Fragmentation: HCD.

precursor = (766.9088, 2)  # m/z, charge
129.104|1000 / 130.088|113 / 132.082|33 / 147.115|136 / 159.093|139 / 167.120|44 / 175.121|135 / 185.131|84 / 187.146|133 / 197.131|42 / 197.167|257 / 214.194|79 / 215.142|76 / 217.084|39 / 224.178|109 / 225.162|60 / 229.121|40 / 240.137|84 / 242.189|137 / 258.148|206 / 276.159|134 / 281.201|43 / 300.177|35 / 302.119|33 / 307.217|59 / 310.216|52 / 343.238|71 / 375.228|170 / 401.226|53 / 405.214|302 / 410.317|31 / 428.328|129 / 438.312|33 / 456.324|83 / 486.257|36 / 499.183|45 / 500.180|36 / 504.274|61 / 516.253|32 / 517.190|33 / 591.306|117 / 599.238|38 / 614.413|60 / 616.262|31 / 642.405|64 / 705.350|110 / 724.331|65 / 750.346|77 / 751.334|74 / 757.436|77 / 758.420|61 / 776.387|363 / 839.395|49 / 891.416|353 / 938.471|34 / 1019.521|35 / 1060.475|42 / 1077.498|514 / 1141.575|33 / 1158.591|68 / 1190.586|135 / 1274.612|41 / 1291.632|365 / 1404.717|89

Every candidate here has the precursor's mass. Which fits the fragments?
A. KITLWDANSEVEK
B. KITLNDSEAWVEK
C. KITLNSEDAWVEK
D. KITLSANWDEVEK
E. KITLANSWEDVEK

A fits best. The number of matched b and y ions is 18 for A, 11 for B, 11 for C, 12 for D and 11 for E.

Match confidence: 0.99
Annotated peaks: [(129.10, "y1-H2O"), (130.09, "y1-NH3"), (147.12, "y1"), (159.09, "imm. W"), (187.15, "int IT-CO"), (197.13, "int IT-H2O"), (214.19, "a2"), (215.14, "int IT"), (217.08, "int SE"), (224.18, "b2-H2O"), (225.16, "b2-NH3"), (229.12, "int EV"), (242.19, "b2"), (258.15, "y2-H2O"), (276.16, "y2"), (300.18, "int LW"), (302.12, "int WD"), (343.24, "b3"), (375.23, "y3"), (401.23, "int TLW"), (428.33, "a4"), (438.31, "b4-H2O"), (456.32, "b4"), (486.26, "y4-H2O"), (504.27, "y4"), (516.25, "int TLWD"), (591.31, "y5"), (614.41, "a5"), (642.41, "b5"), (705.35, "y6"), (757.44, "b6"), (776.39, "y7"), (891.42, "y8"), (1060.48, "y9-NH3"), (1077.50, "y9"), (1141.58, "b10-NH3"), (1158.59, "b10"), (1190.59, "y10"), (1274.61, "y11-NH3"), (1291.63, "y11"), (1404.72, "y12")]